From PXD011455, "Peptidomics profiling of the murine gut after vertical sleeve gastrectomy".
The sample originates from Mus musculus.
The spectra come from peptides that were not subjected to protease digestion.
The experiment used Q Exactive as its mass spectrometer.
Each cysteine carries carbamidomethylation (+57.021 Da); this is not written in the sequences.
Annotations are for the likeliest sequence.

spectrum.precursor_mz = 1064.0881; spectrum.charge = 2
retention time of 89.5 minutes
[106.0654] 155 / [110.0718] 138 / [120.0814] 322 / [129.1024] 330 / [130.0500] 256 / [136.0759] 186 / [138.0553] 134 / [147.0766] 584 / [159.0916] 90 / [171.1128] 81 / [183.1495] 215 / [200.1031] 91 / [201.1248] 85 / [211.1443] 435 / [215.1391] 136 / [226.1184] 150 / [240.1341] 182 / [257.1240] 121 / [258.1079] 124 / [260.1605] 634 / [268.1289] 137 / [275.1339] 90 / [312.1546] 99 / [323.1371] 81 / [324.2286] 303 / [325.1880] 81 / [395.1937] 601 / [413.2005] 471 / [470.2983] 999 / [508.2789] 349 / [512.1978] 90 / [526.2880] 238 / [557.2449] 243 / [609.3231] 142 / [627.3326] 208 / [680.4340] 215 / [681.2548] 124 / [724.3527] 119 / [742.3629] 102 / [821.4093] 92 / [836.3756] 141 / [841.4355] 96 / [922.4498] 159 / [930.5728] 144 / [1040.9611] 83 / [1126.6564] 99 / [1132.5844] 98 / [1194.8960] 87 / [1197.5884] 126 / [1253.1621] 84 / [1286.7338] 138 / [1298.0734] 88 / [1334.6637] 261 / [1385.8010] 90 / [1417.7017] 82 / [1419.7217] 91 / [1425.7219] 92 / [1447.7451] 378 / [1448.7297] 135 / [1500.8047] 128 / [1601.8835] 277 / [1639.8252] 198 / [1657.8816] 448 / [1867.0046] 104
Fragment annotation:
- 470.30: y4
- 260.16: y2
- 395.19: b4-H2O
- 147.08: y1
- 413.20: b4
- 1657.88: b15
- 211.14: internal-LP
- 1447.75: b13
- 508.28: b5-H2O
- 324.23: internal-LPL
- 1601.88: y14
- 1334.66: b12
- 130.05: y1-NH3
- 526.29: b5
- 183.15: internal-LP-CO
- 680.43: y6
- 627.33: b6
- 930.57: y8
- 609.32: b6-H2O
- 1286.73: y11
- 110.07: imm. H
- 215.14: internal-LT
- 1197.59: b11
- 724.35: b7-H2O
- 742.36: b7
- 312.15: b3
- 841.44: b8
- 1385.80: y12
- 201.12: internal-SL
Sequence: [-17.0265]-QSLTLTDVENLHLPLPLLQ
Conf.: almost certain, 99%
PTMs: cyclisation to pyroglutamate on the N-terminus
Precursor mass error: -0.3 ppm
Explained intensity: 64%
Backbone bonds with an ion: 12 of 18
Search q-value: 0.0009
Source protein: Beta-casein (CSN2, P02666)
Protein positions: 138-156
Organism: Bos taurus